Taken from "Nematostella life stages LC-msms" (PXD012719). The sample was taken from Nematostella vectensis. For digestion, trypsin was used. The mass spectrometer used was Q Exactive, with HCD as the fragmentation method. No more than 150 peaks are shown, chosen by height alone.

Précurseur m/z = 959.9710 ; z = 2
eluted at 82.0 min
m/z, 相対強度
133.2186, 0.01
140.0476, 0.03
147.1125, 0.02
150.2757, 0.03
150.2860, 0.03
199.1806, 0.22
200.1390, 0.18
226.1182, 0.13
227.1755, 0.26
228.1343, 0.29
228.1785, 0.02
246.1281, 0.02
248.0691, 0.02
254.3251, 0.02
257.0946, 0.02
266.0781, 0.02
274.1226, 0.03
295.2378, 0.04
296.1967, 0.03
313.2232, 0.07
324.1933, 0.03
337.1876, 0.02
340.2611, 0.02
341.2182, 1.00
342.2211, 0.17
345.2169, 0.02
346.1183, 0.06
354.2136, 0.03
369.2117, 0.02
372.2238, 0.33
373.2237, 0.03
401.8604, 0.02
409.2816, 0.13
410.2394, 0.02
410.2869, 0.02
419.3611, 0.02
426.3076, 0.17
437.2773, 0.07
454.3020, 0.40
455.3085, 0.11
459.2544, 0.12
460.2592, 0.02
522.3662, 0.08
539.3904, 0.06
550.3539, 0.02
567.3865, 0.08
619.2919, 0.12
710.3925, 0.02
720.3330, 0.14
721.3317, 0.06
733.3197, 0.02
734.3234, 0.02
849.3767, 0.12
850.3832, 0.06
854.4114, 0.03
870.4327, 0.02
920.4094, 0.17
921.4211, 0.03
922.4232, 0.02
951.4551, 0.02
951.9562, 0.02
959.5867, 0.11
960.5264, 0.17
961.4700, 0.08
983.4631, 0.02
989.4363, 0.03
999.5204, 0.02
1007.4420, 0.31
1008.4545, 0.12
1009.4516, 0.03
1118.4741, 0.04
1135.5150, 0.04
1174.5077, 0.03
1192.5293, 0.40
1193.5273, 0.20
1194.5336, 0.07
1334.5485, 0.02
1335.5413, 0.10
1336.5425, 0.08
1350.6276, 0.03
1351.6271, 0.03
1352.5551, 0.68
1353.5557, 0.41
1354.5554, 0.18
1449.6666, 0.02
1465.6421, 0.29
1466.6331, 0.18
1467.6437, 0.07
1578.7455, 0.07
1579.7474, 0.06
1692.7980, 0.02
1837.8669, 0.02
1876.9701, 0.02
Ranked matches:
1. ILNLLC[+57.0215]GQSAETC[+57.0215]SPQK, probability 99%
Modified residues: carbamidomethylation on C6 and carbamidomethylation on C13; Chemical formula: C79H135N23O28S2; Precursor error: -0.7 ppm; Intensity explained: 85%; Protein's organism: Nematostella vectensis; Neutral mass: 1917.927 Da; Stretches of unproven order: P15-Q16
Matched peaks:
147.1125: y1
199.1806: a2
200.1390: internal LN-CO
226.1182: internal PQ
227.1755: b2
228.1343: internal LN
228.1785: b2 13C
246.1281: internal LC[+57.0215]-CO
248.0691: internal C[+57.0215]S
274.1226: internal LC[+57.0215]
313.2232: a3
324.1933: b3-NH3
341.2182: b3
342.2211: b3 13C
346.1183: internal C[+57.0215]GQ
354.2136: y3-H2O
372.2238: y3
373.2237: y3 13C
426.3076: a4
437.2773: b4-NH3
454.3020: b4
455.3085: b4 13C
459.2544: y4
460.2592: y4 13C
539.3904: a5
550.3539: b5-NH3
567.3865: b5
619.2919: y5
710.3925: b6-NH3
720.3330: y6
721.3317: y6 13C
733.3197: y13++
849.3767: y7
850.3832: y7 13C
920.4094: y8
951.4551: p-NH3++
951.9562: p-NH3++ 13C
989.4363: y9-H2O
999.5204: b9
1007.4420: y9
1118.4741: y10-NH3
1135.5150: y10
1174.5077: y11-H2O
1192.5293: y11
1193.5273: y11 13C
1194.5336: y11 13C2
1334.5485: y12-H2O
1335.5413: y12-NH3
1336.5425: y12-NH3 13C
1352.5551: y12
1353.5557: y12 13C
1354.5554: y12 13C2
1465.6421: y13
1466.6331: y13 13C
1467.6437: y13 13C2
1578.7455: y14
1579.7474: y14 13C